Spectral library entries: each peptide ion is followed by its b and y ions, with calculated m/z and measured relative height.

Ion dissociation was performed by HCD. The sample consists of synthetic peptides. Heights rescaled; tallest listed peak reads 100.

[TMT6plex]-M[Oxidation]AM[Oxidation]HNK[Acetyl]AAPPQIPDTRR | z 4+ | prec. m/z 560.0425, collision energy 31
175.119	18	y1+
216.638	66	y3++
322.677	59	y5++
339.500	2	b6+++
363.179	3	b7+++
366.672	9	b4++
377.206	2	b1+
379.219	8	y6++
386.858	8	b8+++
419.209	6	b9+++
423.694	21	b5++
432.268	11	y3+
448.243	7	b2+
464.597	5	y12+++
491.775	7	y8++
502.611	16	y13+++
508.746	31	b6++
540.301	99	y9++
547.295	5	y4+
548.297	41	y14+++
575.820	49	y10++
579.784	83	b8++
595.278	9	b3+
597.309	4	y15+++
611.339	100	y11++
620.988	3	y16+++
628.310	10	b9++
644.347	53	y5+
696.391	52	y12++
732.337	10	b4+
740.866	15	b11++
753.413	32	y13++
757.432	3	y6+
797.408	3	b12++
1158.560	11	b8+

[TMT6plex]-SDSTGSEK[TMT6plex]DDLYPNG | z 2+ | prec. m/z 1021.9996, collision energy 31
190.082	3	y2+
287.135	28	y3+
317.202	3	b1+
432.229	15	b2+
450.198	5	y4+
519.261	2	b3+
620.309	2	b4+
625.835	5	b8++
677.330	2	b5+
683.349	24	b9++
683.838	9	y10++
740.862	73	b10++
764.362	2	b6+
797.404	43	b11++
878.936	100	b12++
893.405	5	b7+
927.462	4	b13++
984.484	12	b14++
1150.594	2	y8+
1365.690	2	b9+
1480.717	4	b10+
1593.801	4	b11+
1611.770	2	y13+
1756.864	4	b12+

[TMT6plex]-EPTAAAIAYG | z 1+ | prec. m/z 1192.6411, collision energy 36
239.103	2	y2+
359.213	100	b1+
456.266	10	b2+
557.313	24	b3+
628.350	46	b4+
699.387	78	b5+
770.425	77	b6+
883.509	21	b7+
954.546	11	b8+

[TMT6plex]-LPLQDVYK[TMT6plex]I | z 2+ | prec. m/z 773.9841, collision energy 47
343.254	100	b1+
440.307	13	b2+
489.360	35	y2+
553.391	11	b3+
652.423	34	y3+
681.450	4	b4+
751.492	14	y4+
796.477	30	b5+
866.518	5	y5+
895.545	4	b6+
994.577	5	y6+
1204.714	3	y8+

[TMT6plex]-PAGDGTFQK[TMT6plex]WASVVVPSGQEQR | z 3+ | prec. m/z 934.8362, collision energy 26
175.119	21	y1+
303.178	42	y2+
398.260	12	b2+
570.308	67	b4+
680.885	38	b9++
728.378	8	b6+
773.925	33	b10++
801.385	75	y7+
809.443	54	b11++
852.959	21	b12++
875.446	4	b7+
900.453	29	y8+
902.493	62	b13++
952.028	62	b14++
999.522	25	y9+
1001.562	100	b15++
1098.590	8	y10+
1117.100	33	y18++
1185.622	17	y11+
1250.665	8	b20++
1256.659	8	y12+
1314.695	4	b21++

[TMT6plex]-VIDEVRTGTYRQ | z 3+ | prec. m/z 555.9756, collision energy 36
147.076	8	y1+
329.239	21	b1+
441.233	2	y7++
442.323	13	b2+
466.241	4	y3+
471.285	8	b6++
490.767	90	y8++
555.289	55	y9++
557.350	100	b3+
567.289	5	y4+
600.843	20	b9++
612.802	4	y10++
624.310	21	y5+
669.344	11	y11++
682.375	20	b10++
686.392	90	b4+
725.358	45	y6+
785.461	13	b5+

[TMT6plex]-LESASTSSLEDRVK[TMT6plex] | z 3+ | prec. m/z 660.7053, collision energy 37
316.226	100	y3++
343.254	36	b1+
373.740	72	y4++
376.276	61	y1+
438.261	3	y5++
472.297	33	b2+
475.344	43	y2+
494.803	5	y6++
538.319	7	y7++
559.329	21	b3+
581.835	8	y8++
630.366	28	b4+
631.445	15	y3+
632.359	7	y9++
675.875	11	y10++
711.393	18	y11++
717.398	23	b5+
746.472	7	y4+
753.386	23	b12++
754.910	49	y12++
802.920	7	b13++
818.446	15	b6+
819.431	66	y13++
875.515	7	y5+
905.478	18	b7+
988.599	5	y6+
992.510	23	b8+
1075.631	8	y7+
1105.594	8	b9+
1162.663	11	y8+
1234.636	15	b10+
1263.711	8	y9+
1349.663	25	b11+
1508.812	7	y12+
1637.854	5	y13+